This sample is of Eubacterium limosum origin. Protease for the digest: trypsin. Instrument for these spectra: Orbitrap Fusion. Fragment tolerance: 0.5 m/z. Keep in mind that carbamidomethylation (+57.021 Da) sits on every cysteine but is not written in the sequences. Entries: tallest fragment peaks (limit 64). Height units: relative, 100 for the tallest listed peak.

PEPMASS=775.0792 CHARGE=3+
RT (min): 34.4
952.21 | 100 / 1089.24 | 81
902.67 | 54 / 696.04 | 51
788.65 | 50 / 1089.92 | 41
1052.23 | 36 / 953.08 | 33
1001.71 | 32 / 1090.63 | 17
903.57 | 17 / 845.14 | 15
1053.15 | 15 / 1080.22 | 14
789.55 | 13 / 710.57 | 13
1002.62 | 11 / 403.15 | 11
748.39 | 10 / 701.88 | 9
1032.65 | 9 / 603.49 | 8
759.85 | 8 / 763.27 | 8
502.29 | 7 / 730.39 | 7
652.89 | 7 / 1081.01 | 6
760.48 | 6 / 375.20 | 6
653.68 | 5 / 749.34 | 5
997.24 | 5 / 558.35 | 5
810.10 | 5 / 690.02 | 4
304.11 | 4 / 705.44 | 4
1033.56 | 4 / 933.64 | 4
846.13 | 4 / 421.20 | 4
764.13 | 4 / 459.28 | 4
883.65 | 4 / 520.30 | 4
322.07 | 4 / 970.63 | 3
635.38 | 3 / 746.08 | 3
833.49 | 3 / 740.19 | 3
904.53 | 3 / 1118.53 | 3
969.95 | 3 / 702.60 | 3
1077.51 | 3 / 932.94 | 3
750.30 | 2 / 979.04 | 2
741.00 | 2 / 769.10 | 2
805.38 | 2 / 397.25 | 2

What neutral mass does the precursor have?
Result 2322.216 Da; calc: (m/z − 1.00728) × 3.

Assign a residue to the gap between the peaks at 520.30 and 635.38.
Delta = 115.08; match: aspartate (D) (residue mass 115.03).

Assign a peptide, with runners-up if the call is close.
GYTVVDLGVDVKEDQFVQAIK, probability 99%

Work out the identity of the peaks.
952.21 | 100 y17(2+) / 1089.24 | 81 b20(2+)
902.67 | 54 y16(2+) / 696.04 | 51 ?
788.65 | 50 y14(2+) / 1089.92 | 41 ?
1052.23 | 36 y19(2+) / 953.08 | 33 ?
1001.71 | 32 y18(2+) / 1090.63 | 17 ?
903.57 | 17 ? / 845.14 | 15 y15(2+)
1053.15 | 15 ? / 1080.22 | 14 b20-H2O(2+)
789.55 | 13 ? / 710.57 | 13 y12(2+)
1002.62 | 11 ? / 403.15 | 11 b4-H2O or b8(2+)
748.39 | 10 b7 / 701.88 | 9 ?
1032.65 | 9 b19(2+) / 603.49 | 8 y10(2+)
759.85 | 8 y13(2+) / 763.27 | 8 ?
502.29 | 7 b5-H2O / 730.39 | 7 b7-H2O
652.89 | 7 y11(2+) / 1081.01 | 6 ?
760.48 | 6 ? / 375.20 | 6 ?
653.68 | 5 ? / 749.34 | 5 b7 13C
997.24 | 5 b18(2+) / 558.35 | 5 y5
810.10 | 5 b15(2+) / 690.02 | 4 ?
304.11 | 4 b3-H2O / 705.44 | 4 y6
1033.56 | 4 ? / 933.64 | 4 ?
846.13 | 4 ? / 421.20 | 4 b4
764.13 | 4 ? / 459.28 | 4 y4
883.65 | 4 b16(2+) / 520.30 | 4 b5
322.07 | 4 b3 / 970.63 | 3 ?
635.38 | 3 b6 / 746.08 | 3 b14(2+)
833.49 | 3 y7 / 740.19 | 3 ?
904.53 | 3 ? / 1118.53 | 3 b11
969.95 | 3 ? / 702.60 | 3 ?
1077.51 | 3 y9 / 932.94 | 3 b17(2+)
750.30 | 2 ? / 979.04 | 2 ?
741.00 | 2 ? / 769.10 | 2 ?
805.38 | 2 b8 / 397.25 | 2 ?

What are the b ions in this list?
b3, b4, b5, b6, b7, b8, b11, b14, b15, b16, b17, b18, b19 and b20.

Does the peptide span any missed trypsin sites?
Yes, 1; the enzyme did not cut after K12.

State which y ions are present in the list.
y4, y5, y6, y7, y9, y10, y11, y12, y13, y14, y15, y16, y17, y18 and y19.